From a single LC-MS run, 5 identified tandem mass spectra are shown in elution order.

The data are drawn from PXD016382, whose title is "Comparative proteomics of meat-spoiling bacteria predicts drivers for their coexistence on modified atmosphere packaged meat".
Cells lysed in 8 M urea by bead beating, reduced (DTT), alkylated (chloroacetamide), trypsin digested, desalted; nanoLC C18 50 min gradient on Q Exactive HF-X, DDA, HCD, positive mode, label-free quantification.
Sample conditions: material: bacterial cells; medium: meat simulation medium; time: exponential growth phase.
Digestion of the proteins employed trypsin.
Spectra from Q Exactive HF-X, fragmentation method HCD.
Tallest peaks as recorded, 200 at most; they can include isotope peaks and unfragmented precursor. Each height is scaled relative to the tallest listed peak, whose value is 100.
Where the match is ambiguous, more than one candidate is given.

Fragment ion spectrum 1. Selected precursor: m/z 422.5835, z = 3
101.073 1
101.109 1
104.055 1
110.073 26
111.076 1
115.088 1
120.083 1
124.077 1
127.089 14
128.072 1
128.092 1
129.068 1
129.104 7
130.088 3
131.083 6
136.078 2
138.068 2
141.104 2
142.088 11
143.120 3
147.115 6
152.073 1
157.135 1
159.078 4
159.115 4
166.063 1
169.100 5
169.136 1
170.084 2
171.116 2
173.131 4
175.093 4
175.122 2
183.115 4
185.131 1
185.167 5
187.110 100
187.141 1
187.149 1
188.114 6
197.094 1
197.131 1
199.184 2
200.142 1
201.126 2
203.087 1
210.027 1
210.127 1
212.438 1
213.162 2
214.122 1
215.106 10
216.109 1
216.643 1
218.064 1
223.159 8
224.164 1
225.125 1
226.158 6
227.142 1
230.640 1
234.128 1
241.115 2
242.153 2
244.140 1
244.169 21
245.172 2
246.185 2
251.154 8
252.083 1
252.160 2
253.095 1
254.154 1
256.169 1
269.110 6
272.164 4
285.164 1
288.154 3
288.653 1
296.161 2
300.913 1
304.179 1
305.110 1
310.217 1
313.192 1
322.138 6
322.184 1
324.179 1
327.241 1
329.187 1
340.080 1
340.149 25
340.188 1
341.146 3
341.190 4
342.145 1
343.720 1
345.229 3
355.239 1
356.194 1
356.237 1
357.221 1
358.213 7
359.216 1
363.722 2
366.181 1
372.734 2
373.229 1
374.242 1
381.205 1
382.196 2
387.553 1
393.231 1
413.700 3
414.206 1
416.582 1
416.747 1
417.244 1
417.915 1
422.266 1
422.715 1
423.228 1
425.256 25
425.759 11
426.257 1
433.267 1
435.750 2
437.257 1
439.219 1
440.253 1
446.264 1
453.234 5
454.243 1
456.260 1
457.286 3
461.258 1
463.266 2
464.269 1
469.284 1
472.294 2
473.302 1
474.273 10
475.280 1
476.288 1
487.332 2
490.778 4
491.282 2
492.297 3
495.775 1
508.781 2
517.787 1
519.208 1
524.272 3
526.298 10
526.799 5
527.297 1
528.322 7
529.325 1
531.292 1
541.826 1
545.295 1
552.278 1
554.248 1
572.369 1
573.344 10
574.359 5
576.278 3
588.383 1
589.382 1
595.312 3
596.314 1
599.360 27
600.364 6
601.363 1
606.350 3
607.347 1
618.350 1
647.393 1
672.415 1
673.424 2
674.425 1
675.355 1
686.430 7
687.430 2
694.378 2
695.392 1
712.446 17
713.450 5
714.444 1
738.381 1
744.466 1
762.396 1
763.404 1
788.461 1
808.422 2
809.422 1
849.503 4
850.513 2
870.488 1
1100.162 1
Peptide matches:
  QVLHDVSLQVK (90%)
Taxon: Brochothrix thermosphacta | Measured neutral mass: 1264.729 Da
Fragment ions: a1 101.073, immonium K 101.109, immonium H 110.073, immonium H M+1 111.076, y1-18 129.104, y1-17 130.088, y1 147.115, a2 200.142, b2-18 210.127, b4-18^2 230.640, y4^2 244.169, y2 246.185, b5-18^2 288.154, b5-18^2 M+1 288.653, y3-18 356.237, y3-17 357.221, y3 374.242, b7-18^2 381.205, precursor-18^3 416.582, b4-17 461.258, y8^2 463.266, y4 487.332, y5 574.359, b5-17 576.278, y6 673.424, y6 M+1 674.425, b6-17 675.355, b7-17 762.396, b7-17 M+1 763.404, y7 788.461
Probable co-eluting peptide: DVAMHIAAVNPK, 3+, precursor 422.57. Ions: b2 215.106, y3 358.213, y4 457.286, y5 528.322, b5 554.248, y6 599.360, y7 712.446, y8 849.503

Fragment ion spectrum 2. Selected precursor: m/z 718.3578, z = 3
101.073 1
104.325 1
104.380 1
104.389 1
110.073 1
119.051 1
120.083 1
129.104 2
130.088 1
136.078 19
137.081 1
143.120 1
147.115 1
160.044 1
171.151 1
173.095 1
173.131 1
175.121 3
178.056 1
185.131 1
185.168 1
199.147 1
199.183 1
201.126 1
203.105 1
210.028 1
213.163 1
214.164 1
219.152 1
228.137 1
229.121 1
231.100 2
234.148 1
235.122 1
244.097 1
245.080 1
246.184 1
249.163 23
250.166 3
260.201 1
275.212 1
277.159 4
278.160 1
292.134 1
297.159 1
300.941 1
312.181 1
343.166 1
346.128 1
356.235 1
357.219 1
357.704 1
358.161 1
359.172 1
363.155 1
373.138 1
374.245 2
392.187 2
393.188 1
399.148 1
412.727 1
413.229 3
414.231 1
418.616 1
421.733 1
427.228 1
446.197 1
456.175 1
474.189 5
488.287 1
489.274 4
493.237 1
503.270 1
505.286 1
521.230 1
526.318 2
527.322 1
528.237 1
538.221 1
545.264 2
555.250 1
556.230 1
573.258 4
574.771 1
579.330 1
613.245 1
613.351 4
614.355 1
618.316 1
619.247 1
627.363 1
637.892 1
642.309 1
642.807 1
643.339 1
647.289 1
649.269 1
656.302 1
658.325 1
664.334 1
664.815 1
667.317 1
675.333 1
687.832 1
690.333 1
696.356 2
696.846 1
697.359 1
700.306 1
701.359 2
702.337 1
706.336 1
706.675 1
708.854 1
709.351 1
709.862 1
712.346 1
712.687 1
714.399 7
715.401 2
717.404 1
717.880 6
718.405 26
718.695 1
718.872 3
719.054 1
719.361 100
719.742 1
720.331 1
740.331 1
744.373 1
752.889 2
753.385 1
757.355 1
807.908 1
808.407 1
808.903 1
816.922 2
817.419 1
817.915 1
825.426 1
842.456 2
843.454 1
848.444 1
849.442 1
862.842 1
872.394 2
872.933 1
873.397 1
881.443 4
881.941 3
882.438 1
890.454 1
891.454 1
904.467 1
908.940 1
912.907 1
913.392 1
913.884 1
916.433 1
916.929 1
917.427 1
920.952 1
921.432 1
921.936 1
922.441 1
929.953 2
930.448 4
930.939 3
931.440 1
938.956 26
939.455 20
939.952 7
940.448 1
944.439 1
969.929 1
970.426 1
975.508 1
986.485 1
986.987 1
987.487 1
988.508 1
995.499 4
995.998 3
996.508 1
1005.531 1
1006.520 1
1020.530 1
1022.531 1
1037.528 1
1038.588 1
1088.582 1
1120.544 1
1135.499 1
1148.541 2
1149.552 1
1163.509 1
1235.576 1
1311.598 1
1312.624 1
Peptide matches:
  YIDEQLRDDYQTSLTHR (99%)
Measured neutral mass: 2152.052 Da
Fragment ions: immonium Q 101.073, immonium H 110.073, immonium Y 136.078, immonium Y M+1 137.081, internal SL-28 173.131, y1 175.121, internal SL 201.126, internal ID 229.121, internal DE 245.080, a2 249.163, a2 M+1 250.166, b2 277.159, b2 M+1 278.160, internal YQ 292.134, y2 312.181, y6^2 357.704, internal DEQ 373.138, b3 392.187, b3 M+1 393.188, y7-18^2 412.727, y3 413.229, y3 M+1 414.231, y7^2 421.733, a4 493.237, y8^2 503.270, b4 521.230, y4 526.318, y4 M+1 527.322, b9^2 574.771, y5 613.351, y5 M+1 614.355, b10-18^2 647.289, b10^2 656.302, y11-17^2 687.832, y11^2 696.356, precursor-18^3 712.346, y6 714.399, y6 M+1 715.401, b11^2 720.331, b6-18 744.373, y12^2 752.889, y12^2 M+1 753.385, y13-18^2 807.908, y13-17^2 808.407, y13-17^2 M+1 808.903, y13^2 816.922, y13^2 M+1 817.419, y13^2 M+2 817.915, y7-17 825.426, y7 842.456, y7 M+1 843.454, y14-17^2 872.933, y14^2 881.443, y14^2 M+1 881.941, y14^2 M+2 882.438, b15^2 921.432, b15^2 M+1 921.936, b15^2 M+2 922.441, y15-18^2 929.953, y15-17^2 930.448, y15^2 938.956, y15^2 M+1 939.455, y15^2 M+2 939.952, y15^2 M+3 940.448, y16-18^2 986.485, y16-18^2 M+1 986.987, y16-18^2 M+2 987.487, y8-17 988.508, y16^2 995.499, y16^2 M+1 995.998, y16^2 M+2 996.508, y8 1005.531, y9 1120.544, b9 1148.541, b9 M+1 1149.552, y10 1235.576, b10 1311.598

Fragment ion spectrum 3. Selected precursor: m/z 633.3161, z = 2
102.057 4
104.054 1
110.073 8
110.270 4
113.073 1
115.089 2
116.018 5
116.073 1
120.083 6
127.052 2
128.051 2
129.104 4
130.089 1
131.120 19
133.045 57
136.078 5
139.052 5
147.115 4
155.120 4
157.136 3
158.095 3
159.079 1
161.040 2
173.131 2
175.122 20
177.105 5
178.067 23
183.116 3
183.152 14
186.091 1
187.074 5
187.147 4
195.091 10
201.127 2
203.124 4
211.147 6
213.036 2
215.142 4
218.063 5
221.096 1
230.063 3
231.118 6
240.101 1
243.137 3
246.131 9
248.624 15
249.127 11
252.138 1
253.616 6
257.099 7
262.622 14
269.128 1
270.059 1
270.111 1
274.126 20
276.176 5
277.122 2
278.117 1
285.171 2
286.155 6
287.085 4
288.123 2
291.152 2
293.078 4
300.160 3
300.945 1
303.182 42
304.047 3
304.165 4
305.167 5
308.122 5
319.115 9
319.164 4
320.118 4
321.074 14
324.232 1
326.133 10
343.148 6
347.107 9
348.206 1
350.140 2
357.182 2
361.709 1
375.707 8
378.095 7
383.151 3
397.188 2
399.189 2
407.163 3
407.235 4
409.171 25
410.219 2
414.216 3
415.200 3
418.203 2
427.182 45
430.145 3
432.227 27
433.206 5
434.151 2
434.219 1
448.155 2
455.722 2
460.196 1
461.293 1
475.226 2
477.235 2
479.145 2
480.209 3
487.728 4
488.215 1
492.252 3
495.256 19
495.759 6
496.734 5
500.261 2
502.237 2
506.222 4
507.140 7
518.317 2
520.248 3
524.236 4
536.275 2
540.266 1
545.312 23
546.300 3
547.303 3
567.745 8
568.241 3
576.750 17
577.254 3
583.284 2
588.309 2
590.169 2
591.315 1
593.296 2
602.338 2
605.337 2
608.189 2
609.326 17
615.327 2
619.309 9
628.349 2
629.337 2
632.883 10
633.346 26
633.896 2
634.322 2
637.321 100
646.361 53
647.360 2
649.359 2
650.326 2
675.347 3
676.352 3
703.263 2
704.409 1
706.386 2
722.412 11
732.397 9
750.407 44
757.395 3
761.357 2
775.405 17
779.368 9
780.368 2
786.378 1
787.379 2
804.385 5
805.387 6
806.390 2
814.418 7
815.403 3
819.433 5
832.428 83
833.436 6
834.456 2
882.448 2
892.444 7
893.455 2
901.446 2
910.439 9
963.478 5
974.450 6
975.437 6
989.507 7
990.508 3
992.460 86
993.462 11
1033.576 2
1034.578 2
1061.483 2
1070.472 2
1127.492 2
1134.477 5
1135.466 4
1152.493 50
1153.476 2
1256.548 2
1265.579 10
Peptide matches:
  EFPIENEPYK (90%)
Measured neutral mass: 1264.618 Da
Fragment ions: a1 102.057, immonium F 120.083, y1-18 129.104, y1-17 130.089, immonium Y 136.078, y1 147.115, b2 277.122, y3 407.235, y8^2 495.256, y8^2 M+1 495.759, y4 536.275, y5 650.326, y6-18 761.357, y6 779.368, y6 M+1 780.368, y8 989.507, y8 M+1 990.508

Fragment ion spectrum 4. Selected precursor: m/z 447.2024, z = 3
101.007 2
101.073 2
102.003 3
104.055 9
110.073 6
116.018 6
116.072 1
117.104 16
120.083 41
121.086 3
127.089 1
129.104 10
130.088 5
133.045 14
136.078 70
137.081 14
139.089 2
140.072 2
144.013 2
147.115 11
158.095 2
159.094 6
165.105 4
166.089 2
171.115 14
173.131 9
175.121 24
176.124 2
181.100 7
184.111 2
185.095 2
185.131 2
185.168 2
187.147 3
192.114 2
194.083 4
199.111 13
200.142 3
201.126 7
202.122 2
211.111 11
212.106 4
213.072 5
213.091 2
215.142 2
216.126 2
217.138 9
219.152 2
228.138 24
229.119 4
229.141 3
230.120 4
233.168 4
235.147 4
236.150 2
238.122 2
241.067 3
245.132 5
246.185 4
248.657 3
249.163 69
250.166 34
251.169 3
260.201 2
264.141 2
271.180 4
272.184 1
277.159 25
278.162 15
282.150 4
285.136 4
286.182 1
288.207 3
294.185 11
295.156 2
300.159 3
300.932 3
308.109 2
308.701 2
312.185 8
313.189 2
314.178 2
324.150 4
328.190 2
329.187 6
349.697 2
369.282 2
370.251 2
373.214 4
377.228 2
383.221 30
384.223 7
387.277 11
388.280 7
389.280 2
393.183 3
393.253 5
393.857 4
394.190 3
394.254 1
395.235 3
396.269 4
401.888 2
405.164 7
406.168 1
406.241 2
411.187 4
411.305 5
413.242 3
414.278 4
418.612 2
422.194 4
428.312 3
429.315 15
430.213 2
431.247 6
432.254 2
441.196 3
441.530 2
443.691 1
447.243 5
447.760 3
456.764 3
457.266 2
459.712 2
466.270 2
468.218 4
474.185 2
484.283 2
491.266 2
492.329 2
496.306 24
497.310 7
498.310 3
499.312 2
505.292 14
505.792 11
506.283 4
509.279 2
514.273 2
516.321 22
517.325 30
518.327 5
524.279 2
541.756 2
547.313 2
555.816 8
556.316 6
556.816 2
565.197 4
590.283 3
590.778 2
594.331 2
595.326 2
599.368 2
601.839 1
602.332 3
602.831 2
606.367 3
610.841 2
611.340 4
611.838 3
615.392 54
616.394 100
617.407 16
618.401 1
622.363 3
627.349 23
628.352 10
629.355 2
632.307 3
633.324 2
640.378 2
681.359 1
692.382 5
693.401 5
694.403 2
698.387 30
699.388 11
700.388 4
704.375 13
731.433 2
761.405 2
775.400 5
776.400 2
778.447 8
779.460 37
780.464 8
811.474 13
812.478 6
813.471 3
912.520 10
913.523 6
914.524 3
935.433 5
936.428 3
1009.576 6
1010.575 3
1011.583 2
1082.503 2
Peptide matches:
  C(+57.02)PFC(+57.02)ASWHFK (90%)
Measured neutral mass: 1338.585 Da
Fragment ions: immonium H 110.073, immonium F 120.083, immonium F M+1 121.086, y1-18 129.104, y1-17 130.088, a1 133.045, y1 147.115, immonium W 159.094, y3^2 216.126, y2-17 277.159, y2 294.185, y9^3 393.857, y9^3 M+1 394.190, b3 405.164, b3 M+1 406.168, y3 431.247, y3 M+1 432.254, precursor-18^3 441.196, precursor-18^3 M+1 441.530, y7-17^2 459.712, y7^2 468.218, y8^2 541.756, b4 565.197, y9^2 590.283, y6 775.400, y6 M+1 776.400, y7 935.433, y7 M+1 936.428, y8 1082.503

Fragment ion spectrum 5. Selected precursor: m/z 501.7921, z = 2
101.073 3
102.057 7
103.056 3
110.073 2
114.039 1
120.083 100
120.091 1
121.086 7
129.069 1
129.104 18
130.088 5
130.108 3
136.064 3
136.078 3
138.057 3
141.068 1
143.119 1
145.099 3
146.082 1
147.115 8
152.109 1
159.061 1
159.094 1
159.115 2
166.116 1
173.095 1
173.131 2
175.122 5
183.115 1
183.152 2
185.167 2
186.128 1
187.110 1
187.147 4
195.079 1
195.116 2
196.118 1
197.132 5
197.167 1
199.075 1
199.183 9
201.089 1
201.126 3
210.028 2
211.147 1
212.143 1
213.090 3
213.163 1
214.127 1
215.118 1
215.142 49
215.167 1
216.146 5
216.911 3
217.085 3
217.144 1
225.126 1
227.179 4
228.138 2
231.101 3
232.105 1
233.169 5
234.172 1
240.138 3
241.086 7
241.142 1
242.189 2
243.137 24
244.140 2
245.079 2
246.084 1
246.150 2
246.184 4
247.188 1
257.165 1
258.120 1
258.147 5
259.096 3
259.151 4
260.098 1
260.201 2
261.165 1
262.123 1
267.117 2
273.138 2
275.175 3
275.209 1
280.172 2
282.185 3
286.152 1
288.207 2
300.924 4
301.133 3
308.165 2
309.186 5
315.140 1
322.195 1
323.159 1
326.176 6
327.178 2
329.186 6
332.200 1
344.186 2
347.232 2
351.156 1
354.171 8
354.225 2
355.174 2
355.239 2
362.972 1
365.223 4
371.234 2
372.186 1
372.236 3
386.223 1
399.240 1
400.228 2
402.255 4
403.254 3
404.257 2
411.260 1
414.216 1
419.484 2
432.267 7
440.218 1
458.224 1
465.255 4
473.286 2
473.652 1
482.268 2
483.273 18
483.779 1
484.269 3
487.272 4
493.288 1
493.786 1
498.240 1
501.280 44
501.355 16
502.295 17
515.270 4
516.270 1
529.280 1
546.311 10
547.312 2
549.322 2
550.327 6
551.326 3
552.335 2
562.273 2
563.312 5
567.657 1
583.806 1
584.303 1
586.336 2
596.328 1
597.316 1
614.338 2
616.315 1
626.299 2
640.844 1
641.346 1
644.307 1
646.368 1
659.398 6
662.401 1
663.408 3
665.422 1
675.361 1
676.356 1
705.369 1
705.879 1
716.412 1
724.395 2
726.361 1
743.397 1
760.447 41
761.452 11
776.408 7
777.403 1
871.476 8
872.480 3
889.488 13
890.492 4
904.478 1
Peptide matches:
  LETLNWVK (99%)
Taxon: Brochothrix thermosphacta | Measured neutral mass: 1001.570 Da
Fragment ions: immonium E 102.057, y1-18 129.104, y1-17 130.088, y1-18 M+1 130.108, y1 147.115, immonium W 159.094, a2 215.142, a2 M+1 216.146, b2-18 225.126, b2 243.137, b2 M+1 244.140, y2 246.184, y2 M+1 247.188, b3-18 326.176, b3-18 M+1 327.178, internal TLN 329.186, b3 344.186, internal LNW 414.216, y3 432.267, internal TLNW 515.270, internal TLNW M+1 516.270, y4-17 529.280, y4 546.311, y4 M+1 547.312, y5 659.398, y6 760.447, y6 M+1 761.452, y7-18 871.476, y7-18 M+1 872.480, y7 889.488, y7 M+1 890.492